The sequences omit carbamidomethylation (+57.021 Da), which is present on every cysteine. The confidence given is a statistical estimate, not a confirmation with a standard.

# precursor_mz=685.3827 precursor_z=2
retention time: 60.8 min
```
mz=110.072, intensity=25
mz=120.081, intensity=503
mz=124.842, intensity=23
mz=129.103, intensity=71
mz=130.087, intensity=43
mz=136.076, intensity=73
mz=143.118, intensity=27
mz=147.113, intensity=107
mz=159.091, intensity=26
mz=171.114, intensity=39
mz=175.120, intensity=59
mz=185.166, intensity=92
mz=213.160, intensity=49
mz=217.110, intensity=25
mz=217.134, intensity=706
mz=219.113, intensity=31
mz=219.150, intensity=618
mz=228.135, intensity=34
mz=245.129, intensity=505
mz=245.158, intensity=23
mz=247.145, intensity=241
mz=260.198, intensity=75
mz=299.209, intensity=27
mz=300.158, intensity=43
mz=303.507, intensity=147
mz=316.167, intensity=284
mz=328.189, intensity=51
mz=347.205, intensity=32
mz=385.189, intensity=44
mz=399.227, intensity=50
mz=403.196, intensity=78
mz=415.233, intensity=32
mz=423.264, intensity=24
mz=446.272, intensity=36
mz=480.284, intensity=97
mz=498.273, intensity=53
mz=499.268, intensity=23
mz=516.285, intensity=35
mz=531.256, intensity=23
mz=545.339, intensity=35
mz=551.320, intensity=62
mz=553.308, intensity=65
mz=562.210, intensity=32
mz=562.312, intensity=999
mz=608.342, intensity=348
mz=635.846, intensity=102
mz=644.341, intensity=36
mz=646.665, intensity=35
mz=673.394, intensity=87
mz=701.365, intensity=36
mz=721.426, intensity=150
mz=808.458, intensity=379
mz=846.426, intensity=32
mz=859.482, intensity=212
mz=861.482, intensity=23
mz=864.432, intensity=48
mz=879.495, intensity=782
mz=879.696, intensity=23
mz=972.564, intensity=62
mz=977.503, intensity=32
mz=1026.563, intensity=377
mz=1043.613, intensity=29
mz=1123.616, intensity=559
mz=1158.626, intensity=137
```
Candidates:
- VFPFASLGAGYLK (confidence 99%)
Modifications: none | Elemental formula: C68H100N14O16 | Theoretical neutral mass: 1368.7442 Da | Precursor mass error: +4.9 ppm | Share of listed intensity explained: 70% | Cleavages seen: 12 of 12 | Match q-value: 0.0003 | Source protein: Bifunctional 4-hydroxy-2-oxoglutarate aldolase/2-dehydro-3-deoxy-phosphogluconate aldolase (KB449_10075, A0ABT6TG74) | Observed mass: 1368.751 Da
Fragment annotation:
| m/z | ion |
|---|---|
| 120.081 | immonium F |
| 129.103 | y1-H2O |
| 130.087 | y1-NH3 |
| 136.076 | immonium Y |
| 143.118 | int. LG-CO |
| 147.113 | y1 |
| 171.114 | int. LG |
| 217.134 | int. FP-CO |
| 219.113 | int. FA |
| 219.150 | a2 |
| 245.129 | int. FP |
| 247.145 | b2 |
| 260.198 | y2 |
| 316.167 | int. PFA |
| 403.196 | int. PFAS |
| 423.264 | y3 |
| 480.284 | y4 |
| 516.285 | int. PFASL |
| 551.320 | y5 |
| 553.308 | y11-H2O++ |
| 608.342 | y6 |
| 635.846 | y12++ |
| 721.426 | y7 |
| 808.458 | y8 |
| 861.482 | y9-H2O |
| 879.495 | y9 |
| 1026.563 | y10 |
| 1123.616 | y11 |

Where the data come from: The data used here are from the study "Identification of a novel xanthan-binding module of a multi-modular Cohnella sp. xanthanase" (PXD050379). Sample from Cohnella sp. Conditions of this sample: strain: 56 VKM B-36720; genome: JAZDQE000000000; material: culture supernatant (secretome); extract: in-gel tryptic digest. Digestion of the proteins employed trypsin. Precursors were fragmented using HCD; instrument: Q Exactive HF.